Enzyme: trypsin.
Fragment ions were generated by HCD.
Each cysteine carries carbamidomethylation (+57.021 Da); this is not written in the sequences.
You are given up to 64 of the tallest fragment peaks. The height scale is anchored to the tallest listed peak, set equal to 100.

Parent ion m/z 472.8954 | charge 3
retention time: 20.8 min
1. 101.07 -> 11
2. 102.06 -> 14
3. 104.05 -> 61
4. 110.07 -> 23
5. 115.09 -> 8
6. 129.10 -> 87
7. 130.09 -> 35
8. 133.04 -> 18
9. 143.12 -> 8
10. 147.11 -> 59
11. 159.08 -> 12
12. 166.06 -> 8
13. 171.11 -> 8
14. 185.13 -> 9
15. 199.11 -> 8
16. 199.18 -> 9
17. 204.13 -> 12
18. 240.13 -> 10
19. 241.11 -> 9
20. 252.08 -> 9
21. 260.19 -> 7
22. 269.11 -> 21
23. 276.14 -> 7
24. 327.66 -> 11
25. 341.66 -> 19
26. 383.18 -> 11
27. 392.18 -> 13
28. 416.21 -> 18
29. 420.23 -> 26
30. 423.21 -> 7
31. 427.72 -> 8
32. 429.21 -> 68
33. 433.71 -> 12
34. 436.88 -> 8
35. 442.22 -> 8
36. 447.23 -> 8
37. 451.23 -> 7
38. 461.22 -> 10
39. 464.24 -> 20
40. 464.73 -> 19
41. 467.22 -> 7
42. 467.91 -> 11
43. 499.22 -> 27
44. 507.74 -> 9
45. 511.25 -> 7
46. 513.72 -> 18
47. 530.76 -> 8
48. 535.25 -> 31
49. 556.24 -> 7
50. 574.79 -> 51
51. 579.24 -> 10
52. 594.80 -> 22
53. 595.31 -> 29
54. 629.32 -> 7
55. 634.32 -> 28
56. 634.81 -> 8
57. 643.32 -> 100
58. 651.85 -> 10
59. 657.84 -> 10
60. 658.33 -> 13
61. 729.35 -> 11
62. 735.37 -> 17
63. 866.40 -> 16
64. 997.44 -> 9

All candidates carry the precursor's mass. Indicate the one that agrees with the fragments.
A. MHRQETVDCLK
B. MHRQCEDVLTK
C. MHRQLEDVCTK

A fits best.

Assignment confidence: 0.99
Peak annotations:
101.07	immonium Q
102.06	immonium E
104.05	immonium M
110.07	immonium H
129.10	y1-H2O
130.09	y1-NH3
133.04	immonium C(cam)
147.11	y1
241.11	a2
260.19	y2
269.11	b2
341.66	b5^2
383.18	b6-H2O^2
392.18	b6^2
420.23	y3
429.21	y10^3
467.22	precursor-NH3^3
499.22	b8^2
535.25	y4
574.79	y9^2
579.24	b9^2
634.32	y5
634.81	y10-NH3^2
643.32	y10^2
735.37	y6
997.44	b8